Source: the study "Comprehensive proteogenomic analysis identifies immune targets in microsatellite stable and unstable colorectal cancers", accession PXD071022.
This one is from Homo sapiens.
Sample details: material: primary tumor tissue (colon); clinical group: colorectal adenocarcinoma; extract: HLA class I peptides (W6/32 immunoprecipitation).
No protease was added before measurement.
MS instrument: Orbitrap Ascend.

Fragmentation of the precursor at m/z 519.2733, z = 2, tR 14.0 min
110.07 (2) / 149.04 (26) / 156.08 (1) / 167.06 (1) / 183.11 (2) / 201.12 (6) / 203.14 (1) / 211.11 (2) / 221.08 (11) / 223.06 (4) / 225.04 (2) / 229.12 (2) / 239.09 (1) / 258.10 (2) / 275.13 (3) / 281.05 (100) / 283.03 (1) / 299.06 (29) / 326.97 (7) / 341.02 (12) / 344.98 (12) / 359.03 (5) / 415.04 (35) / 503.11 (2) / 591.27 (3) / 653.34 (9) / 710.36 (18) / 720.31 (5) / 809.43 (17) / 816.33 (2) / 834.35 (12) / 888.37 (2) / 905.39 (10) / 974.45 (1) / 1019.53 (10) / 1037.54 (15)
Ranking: {"EVVGPNTKGH": 0.90}
Chemical formula: C44H72N14O15; Error: +1.8 ppm; Protein match: 3 beta-hydroxysteroid dehydrogenase type 7 (HSD3B7, Q9H2F3); Position in protein: 131-140; Taxon: Homo sapiens; Residues whose order the peaks leave open: E1-V2, P5-G9
Annotation:
710.36,y7
809.43,y8
1037.54,precursor
653.34,y6
201.12,a2
229.12,b2
211.11,b2-H2O
110.07,Imm-H
156.08,y1
Probably co-isolated: HHSTQENAI, charge 2, m/z 518.74; its peaks: y2 203.14, b2 275.13, b5 591.27, b6 720.31, b7 834.35, b8 905.39